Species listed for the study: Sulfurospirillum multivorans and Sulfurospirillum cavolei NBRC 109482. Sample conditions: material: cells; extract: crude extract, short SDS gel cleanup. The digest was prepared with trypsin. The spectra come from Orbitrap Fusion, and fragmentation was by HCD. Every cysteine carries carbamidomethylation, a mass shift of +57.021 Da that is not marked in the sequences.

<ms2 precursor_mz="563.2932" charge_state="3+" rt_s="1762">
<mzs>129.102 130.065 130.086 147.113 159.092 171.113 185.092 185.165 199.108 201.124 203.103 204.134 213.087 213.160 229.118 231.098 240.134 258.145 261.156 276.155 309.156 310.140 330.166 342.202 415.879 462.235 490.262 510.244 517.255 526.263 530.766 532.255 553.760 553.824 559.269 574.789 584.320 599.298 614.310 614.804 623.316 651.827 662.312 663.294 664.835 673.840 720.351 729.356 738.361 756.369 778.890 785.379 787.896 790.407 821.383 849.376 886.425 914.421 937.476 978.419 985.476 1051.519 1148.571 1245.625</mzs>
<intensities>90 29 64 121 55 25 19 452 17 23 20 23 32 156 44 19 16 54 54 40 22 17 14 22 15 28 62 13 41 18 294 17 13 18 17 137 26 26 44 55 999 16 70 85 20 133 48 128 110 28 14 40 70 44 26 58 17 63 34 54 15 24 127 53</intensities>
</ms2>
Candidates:
  IVETPPNFKGDTQGGK (prob. 99%)
Mods: none | Calculated monoisotopic mass: 1686.8577 Da | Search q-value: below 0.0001 | Order taken from the database: G10-D11, T12-Q13
What each peak is: [(129.102, "y1-H2O"), (130.086, "y1-NH3"), (147.113, "y1"), (171.113, "int. TP-CO"), (185.165, "a2"), (199.108, "int. TP"), (201.124, "int. VE-CO"), (203.103, "int. ET-CO"), (204.134, "y2"), (213.087, "int. ET-H2O"), (213.160, "b2"), (229.118, "int. VE"), (231.098, "int. ET"), (261.156, "y3"), (309.156, "int. PPN"), (330.166, "int. VET"), (342.202, "b3"), (490.262, "y5"), (517.255, "y10-H2O^2"), (526.263, "y10^2"), (574.789, "y11^2"), (584.320, "int. PPNFK"), (614.310, "y12-H2O^2"), (614.804, "y12-NH3^2"), (623.316, "y12^2"), (662.312, "y7"), (664.835, "y13-H2O^2"), (673.840, "y13^2"), (729.356, "y14-H2O^2"), (738.361, "y14^2"), (778.890, "y15-H2O^2"), (787.896, "y15^2"), (790.407, "y8"), (937.476, "y9"), (1051.519, "y10"), (1148.571, "y11"), (1245.625, "y12")]
Likely co-fragmented peptide: M[+15.9949]RDIMWEK [z=2] - y2 276.155, y3 462.235, b4 532.255, b5 663.294, y6 821.383, b6 849.376, b7 978.419